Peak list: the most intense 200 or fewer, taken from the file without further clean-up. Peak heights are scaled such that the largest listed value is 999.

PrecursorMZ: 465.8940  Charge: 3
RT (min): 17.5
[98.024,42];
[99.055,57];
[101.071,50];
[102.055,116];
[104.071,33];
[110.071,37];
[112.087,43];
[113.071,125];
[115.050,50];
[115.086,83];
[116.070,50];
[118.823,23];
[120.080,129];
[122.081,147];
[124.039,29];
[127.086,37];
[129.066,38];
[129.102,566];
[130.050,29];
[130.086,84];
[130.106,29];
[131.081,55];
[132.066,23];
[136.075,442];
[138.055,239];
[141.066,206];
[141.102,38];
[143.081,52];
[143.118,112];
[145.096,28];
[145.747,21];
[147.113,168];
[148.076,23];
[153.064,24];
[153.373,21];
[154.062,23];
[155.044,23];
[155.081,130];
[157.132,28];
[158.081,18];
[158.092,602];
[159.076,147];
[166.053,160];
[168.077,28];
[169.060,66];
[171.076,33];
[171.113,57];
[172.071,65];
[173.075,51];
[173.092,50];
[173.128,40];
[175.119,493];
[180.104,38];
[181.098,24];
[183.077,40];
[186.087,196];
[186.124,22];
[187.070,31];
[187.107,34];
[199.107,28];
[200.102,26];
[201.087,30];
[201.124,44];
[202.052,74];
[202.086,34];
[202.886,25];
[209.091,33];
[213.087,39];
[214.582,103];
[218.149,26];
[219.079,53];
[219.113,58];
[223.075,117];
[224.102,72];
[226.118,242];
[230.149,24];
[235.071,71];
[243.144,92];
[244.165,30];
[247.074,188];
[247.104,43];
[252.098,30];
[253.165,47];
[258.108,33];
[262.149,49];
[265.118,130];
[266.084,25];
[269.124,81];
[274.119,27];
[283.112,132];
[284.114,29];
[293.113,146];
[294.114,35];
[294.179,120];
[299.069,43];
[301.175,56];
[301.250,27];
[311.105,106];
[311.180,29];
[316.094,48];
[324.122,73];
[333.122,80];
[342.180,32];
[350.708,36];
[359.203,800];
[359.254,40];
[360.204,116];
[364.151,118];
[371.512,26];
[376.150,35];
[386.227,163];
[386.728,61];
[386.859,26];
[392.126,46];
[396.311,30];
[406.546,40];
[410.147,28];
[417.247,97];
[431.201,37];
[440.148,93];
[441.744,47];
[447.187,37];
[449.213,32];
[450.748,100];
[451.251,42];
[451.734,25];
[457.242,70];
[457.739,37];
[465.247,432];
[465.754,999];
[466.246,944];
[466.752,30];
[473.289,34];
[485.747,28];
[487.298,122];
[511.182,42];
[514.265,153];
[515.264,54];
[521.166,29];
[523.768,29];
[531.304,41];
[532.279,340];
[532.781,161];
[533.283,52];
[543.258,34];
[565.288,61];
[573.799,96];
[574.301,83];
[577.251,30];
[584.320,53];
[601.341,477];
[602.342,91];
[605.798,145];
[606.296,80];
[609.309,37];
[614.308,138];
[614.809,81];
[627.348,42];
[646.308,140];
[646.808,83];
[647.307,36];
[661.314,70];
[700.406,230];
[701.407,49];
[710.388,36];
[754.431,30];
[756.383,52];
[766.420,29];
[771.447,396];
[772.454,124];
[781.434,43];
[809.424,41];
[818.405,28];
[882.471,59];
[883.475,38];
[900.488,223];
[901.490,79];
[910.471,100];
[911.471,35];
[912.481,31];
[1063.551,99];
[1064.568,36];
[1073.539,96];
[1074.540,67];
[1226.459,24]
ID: NAM(ox)YEAVNKPSR 0.99
Modified residues: oxidation on M3; Formula: C58H94N18O20S; Calculated monoisotopic mass: 1394.6612 Da; Cleavages seen: 10 of 11; Protein match: TauD/TfdA-like domain-containing protein (PANT1444_LOCUS13563, A0A7S0HT46); Residues: 161-172; Observed mass: 1394.660 Da; Order taken from the database: N1-A2
Assignments: [(102.06, "imm(E)"), (112.09, "imm(R-NH3)"), (136.08, "imm(Y)"), (143.12, "int(AV-CO)"), (158.09, "a(2)"), (168.08, "b(2)-H2O"), (169.06, "b(2)-NH3"), (171.11, "int(AV)"), (173.09, "int(EA-CO)"), (175.12, "y(1)"), (180.10, "y(3)++"), (183.08, "int(EA-H2O)"), (186.09, "b(2)"), (201.09, "int(EA)"), (219.08, "int(AM(ox))"), (243.14, "int(NK)"), (262.15, "y(2)"), (265.12, "int(YE-CO)"), (269.12, "b(3)-CH4SO"), (283.11, "int(M(ox)Y-CO)"), (284.11, "int(M(ox)Y-CO) 13C"), (293.11, "int(YE)"), (294.11, "int(YE) 13C"), (301.18, "y(5)++"), (311.11, "int(M(ox)Y)"), (316.09, "b(3)-NH3"), (333.12, "b(3)"), (342.18, "y(3)-NH3"), (350.71, "y(6)++"), (359.20, "y(3)"), (360.20, "y(3) 13C"), (364.15, "int(YEA)"), (386.23, "y(7)++"), (386.73, "y(7)++ 13C"), (440.15, "int(M(ox)YE)"), (441.74, "y(8)-H2O++"), (450.75, "y(8)++"), (451.25, "y(8)++ 13C"), (487.30, "y(4)"), (511.18, "int(AM(ox)YE)"), (523.77, "y(9)-NH3++"), (532.28, "y(9)++"), (532.78, "y(9)++ 13C"), (533.28, "y(9)++ 13C2"), (573.80, "y(10)-CH4SO++"), (574.30, "y(10)-CH4SO++ 13C"), (584.32, "y(5)-NH3"), (601.34, "y(5)"), (602.34, "y(5) 13C"), (605.80, "y(10)++"), (606.30, "y(10)++ 13C"), (700.41, "y(6)"), (701.41, "y(6) 13C"), (771.45, "y(7)"), (772.45, "y(7) 13C"), (882.47, "y(8)-H2O"), (883.48, "y(8)-H2O 13C"), (900.49, "y(8)"), (901.49, "y(8) 13C"), (1063.55, "y(9)")]

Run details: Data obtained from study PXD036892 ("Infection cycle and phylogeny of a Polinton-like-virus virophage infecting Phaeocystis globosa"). The protease here was trypsin. Fragmented by HCD.